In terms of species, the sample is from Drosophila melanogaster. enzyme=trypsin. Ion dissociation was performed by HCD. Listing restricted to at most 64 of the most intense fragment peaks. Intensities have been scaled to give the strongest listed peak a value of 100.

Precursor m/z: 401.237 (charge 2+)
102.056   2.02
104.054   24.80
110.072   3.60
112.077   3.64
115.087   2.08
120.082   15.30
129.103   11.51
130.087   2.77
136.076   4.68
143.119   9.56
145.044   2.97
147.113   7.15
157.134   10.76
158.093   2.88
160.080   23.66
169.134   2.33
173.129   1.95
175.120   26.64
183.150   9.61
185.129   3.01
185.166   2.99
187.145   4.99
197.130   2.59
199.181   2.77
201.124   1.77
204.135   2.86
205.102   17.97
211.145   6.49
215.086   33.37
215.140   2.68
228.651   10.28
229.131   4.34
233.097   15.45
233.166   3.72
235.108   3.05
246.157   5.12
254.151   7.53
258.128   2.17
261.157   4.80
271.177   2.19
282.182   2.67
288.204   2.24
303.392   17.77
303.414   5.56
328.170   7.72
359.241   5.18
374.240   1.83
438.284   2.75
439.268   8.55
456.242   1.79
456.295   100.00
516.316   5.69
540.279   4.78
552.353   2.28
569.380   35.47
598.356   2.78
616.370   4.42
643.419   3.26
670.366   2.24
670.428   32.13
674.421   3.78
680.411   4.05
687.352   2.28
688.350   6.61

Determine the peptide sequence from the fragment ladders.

The precursor ion at m/z 401.237 carries charge 2+, so its neutral mass is 800.459 Da.

y series read C-terminus first; origin at water plus a proton (19.018):
y1 175.120: +156.102 = R
y2 246.157: +71.037 = A
y3 359.241: +113.084 = L/I
y4 456.295: +97.054 = P
y5 569.380: +113.085 = L/I
y6 670.428: +101.048 = T
MH+ - last y ion: 131.04 = M

Match = MTLPIAR, mass (calc.) = 800.458 Da. The mass differences alone cannot distinguish L from I.

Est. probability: 99%
Assigned peaks: Imm-M 104.054, int(IA-CO) 157.134, y1-NH3 158.093, y1 175.120, int(LP-CO) 183.150, int(IA) 185.129, int(TL-CO) 187.145, int(TL-H2O) 197.130, a2 205.102, int(LP) 211.145, b2-H2O 215.086, int(TL) 215.140, y4++ 228.651, y2-NH3 229.131, b2 233.097, y2 246.157, int(PIA) 282.182, b3-H2O 328.170, y3 359.241, y4-H2O 438.284, y4-NH3 439.268, y4 456.295, y5-NH3 552.353, y5 569.380, y6 670.428